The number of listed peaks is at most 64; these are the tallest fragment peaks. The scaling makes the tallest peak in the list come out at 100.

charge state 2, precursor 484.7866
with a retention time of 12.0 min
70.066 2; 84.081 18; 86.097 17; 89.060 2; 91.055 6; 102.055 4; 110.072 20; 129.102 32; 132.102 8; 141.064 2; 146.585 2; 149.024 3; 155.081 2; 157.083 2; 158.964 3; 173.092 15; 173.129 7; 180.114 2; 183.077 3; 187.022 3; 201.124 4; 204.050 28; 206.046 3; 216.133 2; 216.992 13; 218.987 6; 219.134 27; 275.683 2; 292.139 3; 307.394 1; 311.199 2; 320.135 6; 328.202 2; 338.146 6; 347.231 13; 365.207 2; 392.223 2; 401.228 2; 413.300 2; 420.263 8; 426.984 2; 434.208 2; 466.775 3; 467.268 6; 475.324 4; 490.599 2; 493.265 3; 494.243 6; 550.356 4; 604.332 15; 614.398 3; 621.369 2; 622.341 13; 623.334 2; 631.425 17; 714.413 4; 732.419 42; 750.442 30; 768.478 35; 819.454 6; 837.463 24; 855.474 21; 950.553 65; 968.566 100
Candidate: EAHRKKSL (prob. 99%)
Modifications: none; Theoretical neutral mass: 967.5563 Da; Mass error: +2.4 ppm; Intensity explained: 65%; Backbone bonds with an ion: 7 of 7; From protein: Suppressor of SWI4 1 homolog (PPAN, Q9NQ55); Neutral mass: 967.559 Da
Assigned peaks: imm K-NH3 84.081, imm L/I 86.097, a1 102.055, imm H 110.072, y1 132.102, a2 173.092, b2-H2O 183.077, y2-H2O 201.124, internal KS 216.133, y2 219.134, b3-H2O 320.135, b3 338.146, y3 347.231, internal AHR 365.207, internal RKK 413.300, y7²⁺ 420.263, y4 475.324, b4 494.243, internal HRKK 550.356, b5-H2O 604.332, y5-NH3 614.398, b5 622.341, y5 631.425, b6-H2O 732.419, b6 750.442, y6 768.478, b7-H2O 819.454, b7 837.463, precursor 968.566

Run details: Organism of origin: Homo sapiens. Sample conditions: extract: MHC class I immunoprecipitated peptides. Enzyme field: none; sample not digested. Spectra were acquired on orbitrap.